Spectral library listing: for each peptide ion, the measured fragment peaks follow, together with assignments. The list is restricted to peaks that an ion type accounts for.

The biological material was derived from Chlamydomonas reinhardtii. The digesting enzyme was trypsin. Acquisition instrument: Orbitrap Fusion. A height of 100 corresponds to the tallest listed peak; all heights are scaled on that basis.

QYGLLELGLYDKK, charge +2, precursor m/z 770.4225
mz 129.102 abund 100 [y(1)-H2O]; mz 130.086 abund 30 [y(1)-NH3]; mz 136.075 abund 39 [imm Y]; mz 264.134 abund 62 [a(2)]; mz 275.208 abund 44 [y(2)]; mz 445.207 abund 31 [b(4)-NH3];
mz 553.295 abund 48 [y(4)]; mz 723.407 abund 53 [y(6)]; mz 836.483 abund 54 [y(7)]; mz 965.521 abund 54 [y(8)]; mz 1078.611 abund 58 [y(9)]
Estimated confidence: 0.99

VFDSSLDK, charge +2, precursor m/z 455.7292
mz 72.081 abund 100 [imm V]; mz 84.081 abund 6 [imm K-NH3]; mz 86.097 abund 26 [imm L/I]; mz 120.081 abund 63 [imm F]; mz 129.102 abund 5 [y(1)-H2O]; mz 130.086 abund 5 [y(1)-NH3];
mz 147.112 abund 5 [y(1)]; mz 219.148 abund 40 [a(2)]; mz 247.144 abund 5 [b(2)]; mz 262.139 abund 7 [y(2)]; mz 462.250 abund 4 [y(4)]; mz 549.286 abund 20 [y(5)];
mz 664.311 abund 34 [y(6)]; mz 811.383 abund 21 [y(7)]
Estimated confidence: 0.99

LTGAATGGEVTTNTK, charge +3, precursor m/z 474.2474
mz 102.055 abund 42 [imm E]; mz 129.102 abund 51 [y(1)-H2O]; mz 147.113 abund 18 [y(1)]; mz 173.092 abund 11 [y(3)-NH3(2+)]; mz 173.128 abund 33 [internal-VT-CO]; mz 187.071 abund 32 [internal-GE];
mz 187.144 abund 17 [a(2)]; mz 201.123 abund 15 [internal-VT]; mz 215.139 abund 16 [b(2)]; mz 216.098 abund 10 [internal-TN]; mz 244.093 abund 12 [internal-GGE]; mz 248.161 abund 15 [y(2)];
mz 301.152 abund 9 [internal-TGAA]; mz 362.203 abund 18 [y(3)]; mz 463.251 abund 17 [y(4)]; mz 564.298 abund 100 [y(5)]; mz 663.367 abund 33 [y(6)]
Estimated confidence: 0.99